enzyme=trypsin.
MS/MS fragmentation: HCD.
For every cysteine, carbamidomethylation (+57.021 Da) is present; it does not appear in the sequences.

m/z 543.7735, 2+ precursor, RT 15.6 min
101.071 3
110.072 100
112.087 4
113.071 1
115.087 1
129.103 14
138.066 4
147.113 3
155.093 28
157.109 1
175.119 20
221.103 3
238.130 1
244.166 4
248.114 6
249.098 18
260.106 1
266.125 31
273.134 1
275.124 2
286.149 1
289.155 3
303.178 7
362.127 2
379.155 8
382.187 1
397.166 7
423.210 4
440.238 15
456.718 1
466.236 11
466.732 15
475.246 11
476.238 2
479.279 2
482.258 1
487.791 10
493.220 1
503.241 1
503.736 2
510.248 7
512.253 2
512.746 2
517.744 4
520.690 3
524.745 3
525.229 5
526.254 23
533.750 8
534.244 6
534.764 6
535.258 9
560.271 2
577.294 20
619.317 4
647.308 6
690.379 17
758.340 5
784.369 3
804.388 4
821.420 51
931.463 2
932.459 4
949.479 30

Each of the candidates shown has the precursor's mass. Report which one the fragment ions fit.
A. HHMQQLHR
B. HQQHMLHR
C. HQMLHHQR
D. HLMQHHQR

C. Matched fragment ions of the b and y series: 5 for A, 6 for B, 15 for C and 12 for D.

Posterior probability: 0.99
Matched peaks: 101.071 imm. Q | 110.072 imm. H | 112.087 imm. R-NH3 | 157.109 y1-H2O | 175.119 y1 | 238.130 a2 | 248.114 b2-H2O | 249.098 b2-NH3 | 260.106 int(QM) | 266.125 b2 | 275.124 int(HH) | 286.149 y2-NH3 | 289.155 y4++ | 303.178 y2 | 379.155 b3-H2O | 397.166 b3 | 423.210 y3-NH3 | 440.238 y3 | 456.718 b7++ | 466.732 y7-NH3++ | 475.246 y7++ | 482.258 a4 | 493.220 b4-NH3 | 510.248 b4 | 534.764 precursor-H2O++ | 535.258 precursor-NH3++ | 560.271 y4-NH3 | 577.294 y4 | 619.317 a5 | 647.308 b5 | 690.379 y5 | 784.369 b6 | 804.388 y6-NH3 | 821.420 y6 | 932.459 y7-NH3 | 949.479 y7